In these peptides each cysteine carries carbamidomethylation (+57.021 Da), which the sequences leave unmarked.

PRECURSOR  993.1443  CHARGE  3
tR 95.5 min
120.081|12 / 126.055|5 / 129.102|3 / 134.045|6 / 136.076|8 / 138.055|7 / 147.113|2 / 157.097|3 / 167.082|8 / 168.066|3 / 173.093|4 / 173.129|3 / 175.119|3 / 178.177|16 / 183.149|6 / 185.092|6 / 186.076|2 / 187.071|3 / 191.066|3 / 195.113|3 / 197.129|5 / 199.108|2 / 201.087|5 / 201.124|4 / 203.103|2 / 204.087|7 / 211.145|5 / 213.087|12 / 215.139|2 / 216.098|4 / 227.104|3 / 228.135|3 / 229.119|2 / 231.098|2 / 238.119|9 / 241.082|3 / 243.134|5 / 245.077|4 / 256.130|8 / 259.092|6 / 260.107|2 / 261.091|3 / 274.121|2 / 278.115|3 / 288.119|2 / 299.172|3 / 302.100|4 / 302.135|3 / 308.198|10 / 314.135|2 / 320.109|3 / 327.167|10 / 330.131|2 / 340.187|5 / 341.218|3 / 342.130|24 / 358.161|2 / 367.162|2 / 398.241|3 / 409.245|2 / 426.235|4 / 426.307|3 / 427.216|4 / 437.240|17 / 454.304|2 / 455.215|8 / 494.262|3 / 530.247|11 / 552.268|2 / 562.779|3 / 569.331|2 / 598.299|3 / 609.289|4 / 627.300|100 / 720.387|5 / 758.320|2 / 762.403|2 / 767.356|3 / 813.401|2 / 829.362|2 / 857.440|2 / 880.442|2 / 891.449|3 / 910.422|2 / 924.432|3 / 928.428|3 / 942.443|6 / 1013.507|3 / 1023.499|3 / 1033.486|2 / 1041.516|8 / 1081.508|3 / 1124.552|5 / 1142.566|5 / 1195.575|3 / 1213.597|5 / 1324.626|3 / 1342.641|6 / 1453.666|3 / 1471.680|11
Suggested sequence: LGLGIDEDEVTAEEPSAAVPDEIPPLEGD
Est. probability: 98%
Modifications: none
Cleavages seen: 16 of 28
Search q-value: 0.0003
Precursor neutral mass: 2976.411 Da
Annotated peaks: {"134.05": "y_1+", "191.07": "y_2+", "228.14": "internal GLG", "238.12": "internal PSA-H2O", "256.13": "internal PSA", "302.10": "y_3-H2O+", "302.14": "internal TAE", "308.20": "internal IPP", "314.14": "internal EPS", "320.11": "y_3+", "327.17": "internal PSAA", "330.13": "internal AEE", "340.19": "internal EIP", "341.22": "b_4+", "342.13": "internal PDE", "358.16": "internal IDE", "426.24": "internal PSAAV", "426.31": "a_5+", "437.24": "internal EIPP", "454.30": "b_5+", "455.22": "internal PDEI", "494.26": "internal PPLEG", "530.25": "y_5+", "552.27": "internal PDEIP", "569.33": "b_6+", "609.29": "y_6-H2O+", "627.30": "y_6+", "813.40": "b_8+", "924.43": "b_9-H2O+", "942.44": "b_9+", "1023.50": "b_10-H2O+", "1041.52": "b_10+", "1081.51": "y_10+", "1124.55": "b_11-H2O+", "1142.57": "b_11+", "1213.60": "b_12+", "1324.63": "b_13-H2O+", "1342.64": "b_13+", "1453.67": "b_14-H2O+", "1471.68": "b_14+"}

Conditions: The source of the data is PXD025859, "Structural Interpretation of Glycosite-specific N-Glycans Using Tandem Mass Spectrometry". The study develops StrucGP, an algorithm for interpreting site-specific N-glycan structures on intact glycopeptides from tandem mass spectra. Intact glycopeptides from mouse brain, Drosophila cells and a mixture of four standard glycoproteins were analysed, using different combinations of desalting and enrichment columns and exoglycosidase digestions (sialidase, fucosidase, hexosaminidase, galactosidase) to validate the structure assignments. Experimental condition: organism: Mus musculus; material: brain; treatment: sialidase. The proteins were cleaved with trypsin. Instrument: Orbitrap Fusion Lumos, HCD.